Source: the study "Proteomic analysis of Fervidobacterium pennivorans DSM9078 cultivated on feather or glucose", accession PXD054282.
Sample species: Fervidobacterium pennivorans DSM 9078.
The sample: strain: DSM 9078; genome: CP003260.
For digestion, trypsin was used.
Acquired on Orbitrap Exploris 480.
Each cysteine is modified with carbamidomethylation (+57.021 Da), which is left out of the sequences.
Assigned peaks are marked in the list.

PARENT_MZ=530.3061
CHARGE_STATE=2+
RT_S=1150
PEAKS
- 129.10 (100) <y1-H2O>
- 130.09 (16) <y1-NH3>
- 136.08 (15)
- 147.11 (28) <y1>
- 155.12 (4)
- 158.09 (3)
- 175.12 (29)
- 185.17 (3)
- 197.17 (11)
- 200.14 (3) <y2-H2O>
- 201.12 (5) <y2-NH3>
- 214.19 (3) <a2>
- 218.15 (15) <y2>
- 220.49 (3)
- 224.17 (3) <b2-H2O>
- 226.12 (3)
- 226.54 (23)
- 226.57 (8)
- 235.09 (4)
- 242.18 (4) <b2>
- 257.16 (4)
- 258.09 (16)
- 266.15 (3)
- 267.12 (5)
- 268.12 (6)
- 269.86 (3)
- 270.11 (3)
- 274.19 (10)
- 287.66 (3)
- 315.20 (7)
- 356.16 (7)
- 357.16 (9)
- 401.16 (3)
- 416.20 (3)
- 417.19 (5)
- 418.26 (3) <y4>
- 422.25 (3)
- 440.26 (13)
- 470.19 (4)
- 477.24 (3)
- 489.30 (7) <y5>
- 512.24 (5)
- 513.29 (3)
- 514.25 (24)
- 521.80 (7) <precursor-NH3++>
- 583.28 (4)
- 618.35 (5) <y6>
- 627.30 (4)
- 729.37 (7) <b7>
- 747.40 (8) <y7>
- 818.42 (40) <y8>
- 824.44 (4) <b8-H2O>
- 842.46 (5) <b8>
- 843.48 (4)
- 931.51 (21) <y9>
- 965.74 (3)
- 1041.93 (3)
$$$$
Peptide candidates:
1. KLAEEASIAK | 0.99
Formula: C46H82N12O16; Monoisotopic mass: 1058.5972 Da; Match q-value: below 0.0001; Protein: histidine kinase (Ferpe_1664, H9UDX9); Residues: 639-648; Organism: Fervidobacterium pennivorans; Observed mass: 1058.598 Da